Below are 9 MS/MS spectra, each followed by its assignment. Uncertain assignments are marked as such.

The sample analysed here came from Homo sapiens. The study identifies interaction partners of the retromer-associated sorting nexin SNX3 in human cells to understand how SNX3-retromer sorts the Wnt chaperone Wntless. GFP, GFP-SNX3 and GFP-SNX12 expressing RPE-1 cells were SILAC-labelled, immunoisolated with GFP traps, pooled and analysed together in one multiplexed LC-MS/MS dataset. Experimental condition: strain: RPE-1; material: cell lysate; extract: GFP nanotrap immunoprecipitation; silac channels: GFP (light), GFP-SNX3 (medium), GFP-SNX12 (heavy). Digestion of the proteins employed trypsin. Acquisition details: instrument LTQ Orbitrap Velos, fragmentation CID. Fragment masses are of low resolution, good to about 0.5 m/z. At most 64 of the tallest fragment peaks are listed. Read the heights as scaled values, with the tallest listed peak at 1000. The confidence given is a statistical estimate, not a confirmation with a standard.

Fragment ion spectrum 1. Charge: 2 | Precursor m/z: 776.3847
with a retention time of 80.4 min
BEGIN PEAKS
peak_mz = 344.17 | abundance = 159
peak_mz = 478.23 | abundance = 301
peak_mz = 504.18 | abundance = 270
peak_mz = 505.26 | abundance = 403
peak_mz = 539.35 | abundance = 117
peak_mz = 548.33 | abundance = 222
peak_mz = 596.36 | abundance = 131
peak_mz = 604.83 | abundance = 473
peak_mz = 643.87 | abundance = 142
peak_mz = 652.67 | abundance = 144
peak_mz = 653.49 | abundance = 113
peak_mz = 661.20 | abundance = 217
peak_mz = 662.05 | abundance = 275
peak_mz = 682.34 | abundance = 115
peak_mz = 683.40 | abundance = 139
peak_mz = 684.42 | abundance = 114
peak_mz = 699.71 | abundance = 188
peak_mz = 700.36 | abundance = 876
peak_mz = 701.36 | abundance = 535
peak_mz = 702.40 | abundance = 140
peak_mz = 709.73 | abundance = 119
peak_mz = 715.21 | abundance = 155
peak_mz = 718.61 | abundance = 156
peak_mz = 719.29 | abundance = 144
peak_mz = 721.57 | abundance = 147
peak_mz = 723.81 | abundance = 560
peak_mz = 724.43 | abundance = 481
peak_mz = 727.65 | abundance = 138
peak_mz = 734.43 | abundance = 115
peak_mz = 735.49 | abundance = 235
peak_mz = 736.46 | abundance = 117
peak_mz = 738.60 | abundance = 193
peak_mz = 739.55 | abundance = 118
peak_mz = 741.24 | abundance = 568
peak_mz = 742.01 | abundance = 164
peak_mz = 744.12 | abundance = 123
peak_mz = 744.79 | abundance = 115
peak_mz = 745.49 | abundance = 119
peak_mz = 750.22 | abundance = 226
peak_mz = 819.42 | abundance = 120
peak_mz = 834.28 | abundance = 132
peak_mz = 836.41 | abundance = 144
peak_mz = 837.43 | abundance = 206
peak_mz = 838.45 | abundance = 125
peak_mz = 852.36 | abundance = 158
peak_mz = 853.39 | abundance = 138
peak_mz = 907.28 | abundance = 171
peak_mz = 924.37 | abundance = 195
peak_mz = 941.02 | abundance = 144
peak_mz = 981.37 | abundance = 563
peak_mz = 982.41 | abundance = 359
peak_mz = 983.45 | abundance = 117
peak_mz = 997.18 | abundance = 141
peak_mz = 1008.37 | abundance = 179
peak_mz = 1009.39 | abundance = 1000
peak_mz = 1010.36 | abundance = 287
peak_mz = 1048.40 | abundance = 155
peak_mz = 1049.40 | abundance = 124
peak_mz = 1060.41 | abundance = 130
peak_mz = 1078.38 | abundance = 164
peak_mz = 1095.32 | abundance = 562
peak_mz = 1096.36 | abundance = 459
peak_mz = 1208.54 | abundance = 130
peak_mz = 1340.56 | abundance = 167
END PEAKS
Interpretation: DDILNGSHPVSFDK[Label:13C(6)15N(2)] 99%
Peak annotations:
b3 344.17
y4 504.18
y10^2 548.33
y11^2 604.83
y6-H2O 682.34
y6 700.36
b7 715.21
b8-H2O 834.28
y7 837.43
y7 M+1 838.45
b8 852.36
y8 924.37
y9 981.37
y9 M+1 982.41
b10 1048.40
b10 M+1 1049.40
y10 1095.32
y10 M+1 1096.36
y11 1208.54

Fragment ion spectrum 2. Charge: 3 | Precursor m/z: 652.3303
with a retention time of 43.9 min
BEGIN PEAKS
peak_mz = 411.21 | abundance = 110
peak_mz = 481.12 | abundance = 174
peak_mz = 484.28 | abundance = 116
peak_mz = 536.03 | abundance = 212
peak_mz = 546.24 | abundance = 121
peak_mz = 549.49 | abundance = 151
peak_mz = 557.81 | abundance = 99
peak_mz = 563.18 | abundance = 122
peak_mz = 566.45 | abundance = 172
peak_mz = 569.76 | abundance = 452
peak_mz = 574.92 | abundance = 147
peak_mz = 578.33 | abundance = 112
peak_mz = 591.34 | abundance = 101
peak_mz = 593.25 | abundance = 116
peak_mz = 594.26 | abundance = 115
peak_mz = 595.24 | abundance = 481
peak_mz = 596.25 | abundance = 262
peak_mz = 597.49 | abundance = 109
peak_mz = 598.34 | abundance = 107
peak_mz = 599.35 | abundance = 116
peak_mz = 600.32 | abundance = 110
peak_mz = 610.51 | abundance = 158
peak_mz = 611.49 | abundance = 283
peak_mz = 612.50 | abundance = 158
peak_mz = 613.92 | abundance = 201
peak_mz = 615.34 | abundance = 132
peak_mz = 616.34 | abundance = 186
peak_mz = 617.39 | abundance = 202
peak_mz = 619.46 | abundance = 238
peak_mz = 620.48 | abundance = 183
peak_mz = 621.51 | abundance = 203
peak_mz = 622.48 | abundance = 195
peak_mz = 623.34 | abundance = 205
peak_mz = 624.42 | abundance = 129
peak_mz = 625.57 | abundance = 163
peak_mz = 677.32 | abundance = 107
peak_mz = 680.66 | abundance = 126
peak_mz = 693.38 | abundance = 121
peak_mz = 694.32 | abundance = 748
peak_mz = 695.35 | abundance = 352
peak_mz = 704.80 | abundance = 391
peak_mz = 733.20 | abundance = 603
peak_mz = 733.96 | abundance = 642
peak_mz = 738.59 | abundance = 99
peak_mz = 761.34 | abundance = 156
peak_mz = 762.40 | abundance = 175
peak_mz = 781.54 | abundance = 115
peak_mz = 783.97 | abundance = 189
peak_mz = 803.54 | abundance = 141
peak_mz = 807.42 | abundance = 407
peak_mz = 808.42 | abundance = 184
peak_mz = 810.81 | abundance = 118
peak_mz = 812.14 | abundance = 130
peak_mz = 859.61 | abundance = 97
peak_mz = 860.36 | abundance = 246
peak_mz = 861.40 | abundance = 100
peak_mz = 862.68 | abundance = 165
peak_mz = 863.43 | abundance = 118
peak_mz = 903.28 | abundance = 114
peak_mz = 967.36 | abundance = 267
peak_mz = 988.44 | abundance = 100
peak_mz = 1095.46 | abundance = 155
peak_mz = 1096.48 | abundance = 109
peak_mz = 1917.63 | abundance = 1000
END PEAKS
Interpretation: SK[Label:2H(4)]DPNSQVGAC[Carbamidomethyl]IVNSENK[Label:2H(4)] 99%
Peak annotations:
y4 481.12
y8^2 484.28
b5 546.24
b11^2 574.92
y5 595.24
b6-H2O 615.34
b6-NH3 616.34
y6-NH3 677.32
b13^2 680.66
y6 694.32
y6 M+1 695.35
b7 761.34
y14^2 762.40
b15^2 781.54
y7 807.42
y7 M+1 808.42
y15^2 810.81
b8 860.36
b8 M+1 861.40
b17^2 903.28
y8 967.36
b10 988.44
y10 1095.46
y10 M+1 1096.48

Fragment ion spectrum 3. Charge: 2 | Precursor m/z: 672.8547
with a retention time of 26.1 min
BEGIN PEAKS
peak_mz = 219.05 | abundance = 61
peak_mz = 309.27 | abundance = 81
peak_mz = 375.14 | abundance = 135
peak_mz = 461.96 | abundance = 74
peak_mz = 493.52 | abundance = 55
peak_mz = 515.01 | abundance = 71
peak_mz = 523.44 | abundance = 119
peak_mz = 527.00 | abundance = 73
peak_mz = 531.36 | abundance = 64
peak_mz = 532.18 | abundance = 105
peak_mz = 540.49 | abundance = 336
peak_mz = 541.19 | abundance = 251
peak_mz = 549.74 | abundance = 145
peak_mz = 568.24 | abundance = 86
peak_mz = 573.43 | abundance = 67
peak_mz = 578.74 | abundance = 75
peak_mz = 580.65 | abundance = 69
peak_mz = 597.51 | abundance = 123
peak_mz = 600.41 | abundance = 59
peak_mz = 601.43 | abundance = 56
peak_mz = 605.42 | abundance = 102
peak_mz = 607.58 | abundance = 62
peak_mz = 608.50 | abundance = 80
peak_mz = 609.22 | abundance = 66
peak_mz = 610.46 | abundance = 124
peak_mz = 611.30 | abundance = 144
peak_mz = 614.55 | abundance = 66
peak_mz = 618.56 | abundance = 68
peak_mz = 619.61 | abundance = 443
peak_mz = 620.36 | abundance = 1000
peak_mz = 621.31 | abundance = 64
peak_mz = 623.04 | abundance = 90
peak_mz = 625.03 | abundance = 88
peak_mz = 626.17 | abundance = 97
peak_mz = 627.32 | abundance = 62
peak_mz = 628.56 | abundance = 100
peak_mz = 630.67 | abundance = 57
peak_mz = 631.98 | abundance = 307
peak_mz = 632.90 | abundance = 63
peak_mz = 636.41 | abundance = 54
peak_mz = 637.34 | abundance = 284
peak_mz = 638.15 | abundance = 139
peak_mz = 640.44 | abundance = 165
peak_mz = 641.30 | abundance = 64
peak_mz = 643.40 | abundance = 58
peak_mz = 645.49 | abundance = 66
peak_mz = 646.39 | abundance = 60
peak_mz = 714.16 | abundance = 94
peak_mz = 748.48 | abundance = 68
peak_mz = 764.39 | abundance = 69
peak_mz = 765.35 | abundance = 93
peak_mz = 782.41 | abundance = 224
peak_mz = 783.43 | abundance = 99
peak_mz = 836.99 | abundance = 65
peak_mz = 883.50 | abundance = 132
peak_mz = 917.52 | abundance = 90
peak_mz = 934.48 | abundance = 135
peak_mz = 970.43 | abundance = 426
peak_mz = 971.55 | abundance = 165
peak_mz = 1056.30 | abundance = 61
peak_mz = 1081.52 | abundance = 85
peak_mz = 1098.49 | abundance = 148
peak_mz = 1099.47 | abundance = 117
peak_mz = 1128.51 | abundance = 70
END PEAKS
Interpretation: FVQSTQNNGTLK[Label:13C(6)15N(2)] 90%
Peak annotations:
a2 219.05
b3 375.14
y10^2 549.74
y6-H2O 636.41
y6-NH3 637.34
y6-NH3 M+1 638.15
y7-H2O 764.39
y7-NH3 765.35
y7 782.41
y7 M+1 783.43
y8 883.50
y9 970.43
y9 M+1 971.55
y10-NH3 1081.52
y10 1098.49
y10 M+1 1099.47

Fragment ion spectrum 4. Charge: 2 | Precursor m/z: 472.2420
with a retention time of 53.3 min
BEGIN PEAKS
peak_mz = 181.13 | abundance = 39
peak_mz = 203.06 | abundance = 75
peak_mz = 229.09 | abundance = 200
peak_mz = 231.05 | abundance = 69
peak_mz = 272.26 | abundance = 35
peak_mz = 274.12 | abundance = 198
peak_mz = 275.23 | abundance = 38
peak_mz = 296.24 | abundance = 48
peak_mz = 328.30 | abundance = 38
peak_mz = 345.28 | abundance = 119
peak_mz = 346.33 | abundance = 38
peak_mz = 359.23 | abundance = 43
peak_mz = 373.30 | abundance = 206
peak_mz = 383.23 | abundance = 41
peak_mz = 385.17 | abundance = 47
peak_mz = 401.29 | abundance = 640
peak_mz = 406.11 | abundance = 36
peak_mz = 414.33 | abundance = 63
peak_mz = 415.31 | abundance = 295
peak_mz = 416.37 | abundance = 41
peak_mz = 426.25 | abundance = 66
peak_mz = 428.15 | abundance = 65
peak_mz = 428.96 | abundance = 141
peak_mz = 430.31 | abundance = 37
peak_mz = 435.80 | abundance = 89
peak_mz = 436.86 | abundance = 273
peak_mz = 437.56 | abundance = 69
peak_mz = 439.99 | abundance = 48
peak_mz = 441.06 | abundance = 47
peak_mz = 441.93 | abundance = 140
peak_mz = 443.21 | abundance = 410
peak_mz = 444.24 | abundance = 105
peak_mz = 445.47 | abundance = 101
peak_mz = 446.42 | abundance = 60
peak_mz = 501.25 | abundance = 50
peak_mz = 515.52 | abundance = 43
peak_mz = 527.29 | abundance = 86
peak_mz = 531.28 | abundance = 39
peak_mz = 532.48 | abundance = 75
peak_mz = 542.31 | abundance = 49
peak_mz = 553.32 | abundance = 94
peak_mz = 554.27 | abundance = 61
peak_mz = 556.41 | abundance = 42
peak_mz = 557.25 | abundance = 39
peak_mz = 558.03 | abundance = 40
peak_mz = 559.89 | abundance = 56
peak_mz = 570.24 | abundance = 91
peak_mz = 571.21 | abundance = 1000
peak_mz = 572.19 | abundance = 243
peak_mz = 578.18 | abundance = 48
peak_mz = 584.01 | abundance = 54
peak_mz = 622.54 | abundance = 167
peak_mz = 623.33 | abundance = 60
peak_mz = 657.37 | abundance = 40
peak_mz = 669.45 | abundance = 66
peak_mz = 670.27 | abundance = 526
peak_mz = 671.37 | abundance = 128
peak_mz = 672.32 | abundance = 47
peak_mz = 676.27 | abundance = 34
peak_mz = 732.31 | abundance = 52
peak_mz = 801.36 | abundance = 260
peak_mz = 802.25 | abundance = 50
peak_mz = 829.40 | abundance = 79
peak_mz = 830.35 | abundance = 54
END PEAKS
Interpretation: AAMVQFDR[Label:13C(6)] 99%
Peak annotations:
y1 181.13
b3 274.12
y2 296.24
b4 373.30
y6^2 401.29
y3-NH3 426.25
y7^2 436.86
y3 443.21
y3 M+1 444.24
b5 501.25
y4-H2O 553.32
y4 571.21
y4 M+1 572.19
y5 670.27
y5 M+1 671.37
y6 801.36
y6 M+1 802.25

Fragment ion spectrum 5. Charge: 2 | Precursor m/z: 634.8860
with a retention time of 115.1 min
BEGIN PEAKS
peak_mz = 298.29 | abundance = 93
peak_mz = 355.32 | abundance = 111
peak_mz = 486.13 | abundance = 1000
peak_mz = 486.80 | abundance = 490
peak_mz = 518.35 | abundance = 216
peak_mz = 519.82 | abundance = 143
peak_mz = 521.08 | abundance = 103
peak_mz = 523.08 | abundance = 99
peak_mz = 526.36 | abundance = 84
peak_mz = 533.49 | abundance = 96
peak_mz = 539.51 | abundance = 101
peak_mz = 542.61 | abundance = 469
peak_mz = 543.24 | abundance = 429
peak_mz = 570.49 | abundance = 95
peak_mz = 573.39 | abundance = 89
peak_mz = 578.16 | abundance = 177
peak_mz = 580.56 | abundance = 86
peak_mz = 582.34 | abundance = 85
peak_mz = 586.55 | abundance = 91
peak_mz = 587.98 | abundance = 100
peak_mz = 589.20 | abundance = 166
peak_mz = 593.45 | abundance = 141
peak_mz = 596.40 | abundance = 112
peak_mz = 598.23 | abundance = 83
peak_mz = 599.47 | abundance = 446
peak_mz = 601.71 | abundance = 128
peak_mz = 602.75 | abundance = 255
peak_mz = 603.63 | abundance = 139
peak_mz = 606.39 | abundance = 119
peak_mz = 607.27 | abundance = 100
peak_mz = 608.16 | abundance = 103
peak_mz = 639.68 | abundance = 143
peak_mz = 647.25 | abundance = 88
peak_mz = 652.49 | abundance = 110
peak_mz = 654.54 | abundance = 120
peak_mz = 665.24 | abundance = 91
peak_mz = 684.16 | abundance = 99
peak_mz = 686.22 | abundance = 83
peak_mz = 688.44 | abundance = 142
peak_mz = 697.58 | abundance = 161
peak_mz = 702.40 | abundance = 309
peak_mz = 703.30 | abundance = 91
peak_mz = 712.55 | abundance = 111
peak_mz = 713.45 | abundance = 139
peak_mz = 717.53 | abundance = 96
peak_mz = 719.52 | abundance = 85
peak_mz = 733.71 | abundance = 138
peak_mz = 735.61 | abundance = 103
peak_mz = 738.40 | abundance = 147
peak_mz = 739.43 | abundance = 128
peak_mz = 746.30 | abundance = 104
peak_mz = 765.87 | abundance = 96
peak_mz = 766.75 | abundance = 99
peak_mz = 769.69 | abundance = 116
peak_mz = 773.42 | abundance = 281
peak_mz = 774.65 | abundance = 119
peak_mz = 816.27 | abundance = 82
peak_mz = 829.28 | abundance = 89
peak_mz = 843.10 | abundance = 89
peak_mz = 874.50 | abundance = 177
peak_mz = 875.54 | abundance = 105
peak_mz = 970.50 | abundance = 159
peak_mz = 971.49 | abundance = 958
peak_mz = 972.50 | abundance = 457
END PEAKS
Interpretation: LALPTAALYGLR[Label:13C(6)15N(4)] 99%
Peak annotations:
y2 or b3 298.29
y3 355.32
y9^2 486.13
y4 518.35
y10^2 542.61
y6 702.40
y6 M+1 703.30
y7 773.42
y8 874.50
y8 M+1 875.54
y9 971.49
y9 M+1 972.50

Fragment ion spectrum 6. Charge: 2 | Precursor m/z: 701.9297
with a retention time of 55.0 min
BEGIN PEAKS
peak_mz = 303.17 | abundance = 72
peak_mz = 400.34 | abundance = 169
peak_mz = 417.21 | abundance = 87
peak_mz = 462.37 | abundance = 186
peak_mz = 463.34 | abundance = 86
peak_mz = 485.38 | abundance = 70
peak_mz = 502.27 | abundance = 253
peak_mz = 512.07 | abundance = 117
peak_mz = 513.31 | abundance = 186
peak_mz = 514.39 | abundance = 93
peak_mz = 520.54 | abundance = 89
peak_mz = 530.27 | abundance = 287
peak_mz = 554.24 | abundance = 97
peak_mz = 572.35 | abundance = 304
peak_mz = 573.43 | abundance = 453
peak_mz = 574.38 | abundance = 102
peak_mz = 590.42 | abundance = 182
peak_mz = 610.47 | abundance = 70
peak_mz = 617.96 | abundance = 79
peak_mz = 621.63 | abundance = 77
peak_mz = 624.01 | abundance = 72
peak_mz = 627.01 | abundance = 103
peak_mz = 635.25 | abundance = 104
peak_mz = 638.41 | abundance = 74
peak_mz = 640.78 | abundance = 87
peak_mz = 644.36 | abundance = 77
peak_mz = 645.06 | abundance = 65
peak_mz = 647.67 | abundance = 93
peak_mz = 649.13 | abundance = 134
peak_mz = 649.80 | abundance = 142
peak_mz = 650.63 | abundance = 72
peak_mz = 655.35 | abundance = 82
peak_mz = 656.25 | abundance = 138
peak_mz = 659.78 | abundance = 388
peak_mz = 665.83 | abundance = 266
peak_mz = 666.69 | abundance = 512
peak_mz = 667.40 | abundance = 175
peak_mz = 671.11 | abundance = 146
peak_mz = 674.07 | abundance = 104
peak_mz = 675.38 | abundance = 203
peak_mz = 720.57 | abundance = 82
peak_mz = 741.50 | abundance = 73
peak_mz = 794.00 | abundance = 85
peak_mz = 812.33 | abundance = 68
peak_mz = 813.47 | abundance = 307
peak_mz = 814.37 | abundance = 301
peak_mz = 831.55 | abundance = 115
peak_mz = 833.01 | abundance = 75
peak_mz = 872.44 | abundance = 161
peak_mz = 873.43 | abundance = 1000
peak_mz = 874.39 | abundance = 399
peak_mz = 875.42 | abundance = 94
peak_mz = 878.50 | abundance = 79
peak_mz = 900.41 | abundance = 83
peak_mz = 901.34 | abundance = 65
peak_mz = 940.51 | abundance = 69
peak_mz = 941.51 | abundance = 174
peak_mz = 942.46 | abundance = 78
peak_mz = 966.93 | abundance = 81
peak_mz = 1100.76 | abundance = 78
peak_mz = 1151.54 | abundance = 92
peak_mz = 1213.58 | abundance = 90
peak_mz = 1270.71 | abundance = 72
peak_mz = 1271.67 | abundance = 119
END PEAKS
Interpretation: K[Label:2H(4)]GINIPADQPITK[Label:2H(4)] 99%
Peak annotations:
b3 303.17
b4-NH3 400.34
b4 417.21
y4 462.37
a5 502.27
b5-NH3 513.31
b5 530.27
y5-H2O 572.35
y5-NH3 573.43
y5-NH3 M+1 574.38
y5 590.42
b6-NH3 610.47
b12^2 or y12-H2O^2 627.01
b8 813.47
y8 873.43
y8 M+1 874.39
b9 941.51
b9 M+1 942.46
y10 1100.76
b11 1151.54
y11 1213.58
y12 1270.71

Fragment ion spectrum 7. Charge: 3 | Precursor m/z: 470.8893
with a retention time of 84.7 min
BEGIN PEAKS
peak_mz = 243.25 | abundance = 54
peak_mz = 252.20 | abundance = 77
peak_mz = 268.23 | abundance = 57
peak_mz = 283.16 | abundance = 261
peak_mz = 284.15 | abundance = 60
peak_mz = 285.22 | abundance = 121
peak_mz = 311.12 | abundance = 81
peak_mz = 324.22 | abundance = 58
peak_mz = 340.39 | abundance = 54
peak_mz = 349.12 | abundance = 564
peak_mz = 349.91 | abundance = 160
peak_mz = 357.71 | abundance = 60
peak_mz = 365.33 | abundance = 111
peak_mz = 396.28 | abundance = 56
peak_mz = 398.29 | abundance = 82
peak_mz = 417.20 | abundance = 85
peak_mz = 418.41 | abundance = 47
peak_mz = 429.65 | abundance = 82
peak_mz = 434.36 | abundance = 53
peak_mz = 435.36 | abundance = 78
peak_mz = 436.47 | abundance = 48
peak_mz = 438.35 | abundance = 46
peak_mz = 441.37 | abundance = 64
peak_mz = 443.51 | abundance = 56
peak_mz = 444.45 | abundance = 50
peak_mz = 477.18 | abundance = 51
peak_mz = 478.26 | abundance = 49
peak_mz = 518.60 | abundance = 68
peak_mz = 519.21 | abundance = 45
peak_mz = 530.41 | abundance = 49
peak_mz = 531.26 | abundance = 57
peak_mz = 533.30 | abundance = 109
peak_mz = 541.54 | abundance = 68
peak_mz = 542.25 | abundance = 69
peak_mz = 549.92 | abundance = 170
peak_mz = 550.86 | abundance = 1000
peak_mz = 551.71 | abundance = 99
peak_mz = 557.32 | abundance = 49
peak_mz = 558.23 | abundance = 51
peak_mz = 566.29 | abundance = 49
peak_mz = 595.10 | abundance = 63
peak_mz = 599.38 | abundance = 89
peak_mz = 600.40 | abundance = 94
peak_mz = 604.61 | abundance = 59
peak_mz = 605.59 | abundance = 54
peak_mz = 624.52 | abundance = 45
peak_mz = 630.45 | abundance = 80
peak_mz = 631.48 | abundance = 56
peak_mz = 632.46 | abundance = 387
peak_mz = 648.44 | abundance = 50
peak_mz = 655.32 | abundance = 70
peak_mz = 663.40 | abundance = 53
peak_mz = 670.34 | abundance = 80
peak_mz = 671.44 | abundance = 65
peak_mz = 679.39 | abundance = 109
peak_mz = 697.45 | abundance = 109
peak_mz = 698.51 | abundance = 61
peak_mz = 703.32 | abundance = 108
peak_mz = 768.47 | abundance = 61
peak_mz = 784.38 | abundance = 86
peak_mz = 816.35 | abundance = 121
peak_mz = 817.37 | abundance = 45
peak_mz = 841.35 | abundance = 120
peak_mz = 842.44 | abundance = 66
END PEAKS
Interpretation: FYFHLGDAM[Oxidation]QR[Label:13C(6)15N(4)] 99%
Peak annotations:
a2 283.16
b2 311.12
y4 531.26
b9^2 549.92
y9^2 550.86
y10^2 632.46
y6 703.32
y7 816.35
y7 M+1 817.37

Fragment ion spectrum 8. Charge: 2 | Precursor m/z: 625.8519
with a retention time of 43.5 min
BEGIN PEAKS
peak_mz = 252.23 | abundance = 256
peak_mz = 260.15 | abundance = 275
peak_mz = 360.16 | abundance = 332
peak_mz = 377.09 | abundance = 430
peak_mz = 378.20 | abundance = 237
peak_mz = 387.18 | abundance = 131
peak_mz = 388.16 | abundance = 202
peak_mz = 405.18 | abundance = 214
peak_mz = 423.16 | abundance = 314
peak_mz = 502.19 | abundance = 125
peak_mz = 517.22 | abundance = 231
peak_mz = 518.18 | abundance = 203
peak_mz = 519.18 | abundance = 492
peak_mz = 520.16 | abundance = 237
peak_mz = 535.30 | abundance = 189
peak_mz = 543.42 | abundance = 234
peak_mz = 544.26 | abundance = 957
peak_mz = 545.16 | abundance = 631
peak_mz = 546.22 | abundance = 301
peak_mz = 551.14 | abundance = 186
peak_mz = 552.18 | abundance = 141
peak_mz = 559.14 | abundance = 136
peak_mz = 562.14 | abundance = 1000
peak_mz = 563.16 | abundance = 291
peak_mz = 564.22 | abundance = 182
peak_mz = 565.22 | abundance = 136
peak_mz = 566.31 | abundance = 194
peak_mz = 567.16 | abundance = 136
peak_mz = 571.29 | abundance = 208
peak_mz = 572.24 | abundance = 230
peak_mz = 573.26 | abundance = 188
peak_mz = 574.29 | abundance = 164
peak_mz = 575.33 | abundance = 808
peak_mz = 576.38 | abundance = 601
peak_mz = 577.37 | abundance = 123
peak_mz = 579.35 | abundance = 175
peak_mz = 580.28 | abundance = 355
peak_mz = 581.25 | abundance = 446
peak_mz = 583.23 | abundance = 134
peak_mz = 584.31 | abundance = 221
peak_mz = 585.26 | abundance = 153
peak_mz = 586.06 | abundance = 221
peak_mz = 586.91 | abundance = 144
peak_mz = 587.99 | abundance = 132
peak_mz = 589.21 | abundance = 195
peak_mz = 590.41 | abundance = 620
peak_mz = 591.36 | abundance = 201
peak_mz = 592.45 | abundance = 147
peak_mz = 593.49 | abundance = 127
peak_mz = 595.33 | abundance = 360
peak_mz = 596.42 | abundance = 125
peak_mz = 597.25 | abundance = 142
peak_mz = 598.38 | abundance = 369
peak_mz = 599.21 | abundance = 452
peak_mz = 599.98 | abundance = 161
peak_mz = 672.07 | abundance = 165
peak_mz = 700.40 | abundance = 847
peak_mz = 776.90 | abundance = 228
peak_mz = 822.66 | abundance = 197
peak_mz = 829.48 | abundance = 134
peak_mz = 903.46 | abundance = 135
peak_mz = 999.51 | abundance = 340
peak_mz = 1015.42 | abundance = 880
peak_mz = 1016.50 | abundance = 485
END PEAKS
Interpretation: VK[Label:13C(6)15N(2)]GEYDVTVPK[Label:13C(6)15N(2)] 60%
Peak annotations:
y2 252.23
b4-NH3 405.18
b6 700.40
y7 829.48
b9 999.51
y9 1015.42
y9 M+1 1016.50

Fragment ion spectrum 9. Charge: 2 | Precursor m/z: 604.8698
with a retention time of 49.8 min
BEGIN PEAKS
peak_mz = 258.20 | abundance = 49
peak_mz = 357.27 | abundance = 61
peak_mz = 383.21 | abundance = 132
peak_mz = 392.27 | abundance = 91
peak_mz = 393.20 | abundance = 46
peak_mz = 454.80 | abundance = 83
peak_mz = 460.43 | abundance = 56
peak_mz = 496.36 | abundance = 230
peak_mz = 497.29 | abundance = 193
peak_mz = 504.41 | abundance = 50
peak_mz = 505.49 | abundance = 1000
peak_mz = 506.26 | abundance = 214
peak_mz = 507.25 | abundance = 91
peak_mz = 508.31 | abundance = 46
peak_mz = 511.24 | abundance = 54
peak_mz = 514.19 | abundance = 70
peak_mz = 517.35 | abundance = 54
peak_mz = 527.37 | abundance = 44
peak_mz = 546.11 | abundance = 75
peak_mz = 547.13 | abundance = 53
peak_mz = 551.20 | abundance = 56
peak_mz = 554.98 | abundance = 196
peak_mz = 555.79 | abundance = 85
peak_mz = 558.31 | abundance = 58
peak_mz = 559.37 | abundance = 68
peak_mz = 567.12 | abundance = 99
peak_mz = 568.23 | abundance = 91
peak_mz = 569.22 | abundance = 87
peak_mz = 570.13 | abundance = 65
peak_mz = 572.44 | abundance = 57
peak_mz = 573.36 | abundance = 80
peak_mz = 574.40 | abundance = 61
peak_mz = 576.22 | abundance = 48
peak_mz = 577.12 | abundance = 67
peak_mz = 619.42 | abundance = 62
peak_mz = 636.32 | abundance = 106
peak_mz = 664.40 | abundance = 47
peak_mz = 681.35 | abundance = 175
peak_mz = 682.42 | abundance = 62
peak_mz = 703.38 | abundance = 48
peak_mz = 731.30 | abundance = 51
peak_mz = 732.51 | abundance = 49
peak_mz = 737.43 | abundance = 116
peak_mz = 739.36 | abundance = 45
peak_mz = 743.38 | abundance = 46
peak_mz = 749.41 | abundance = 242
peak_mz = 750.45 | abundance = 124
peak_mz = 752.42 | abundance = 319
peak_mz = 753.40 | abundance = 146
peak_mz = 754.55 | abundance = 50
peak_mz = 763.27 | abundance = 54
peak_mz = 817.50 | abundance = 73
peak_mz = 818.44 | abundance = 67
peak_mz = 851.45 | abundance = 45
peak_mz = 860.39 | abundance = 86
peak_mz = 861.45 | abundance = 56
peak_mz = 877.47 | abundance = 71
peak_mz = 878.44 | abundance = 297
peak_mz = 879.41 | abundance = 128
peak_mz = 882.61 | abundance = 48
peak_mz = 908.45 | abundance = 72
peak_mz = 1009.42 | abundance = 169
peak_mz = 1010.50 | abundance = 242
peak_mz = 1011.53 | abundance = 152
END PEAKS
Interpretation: VVK[Label:2H(4)]ELEDLQK[Label:2H(4)] 99%
Peak annotations:
y3 392.27
b4 460.43
y8^2 505.49
y4 507.25
b5 573.36
y5 636.32
y6-H2O 731.30
y6 749.41
y6 M+1 750.45
b7 817.50
y7-H2O 860.39
y7 878.44
y7 M+1 879.41
y8 1010.50
y8 M+1 1011.53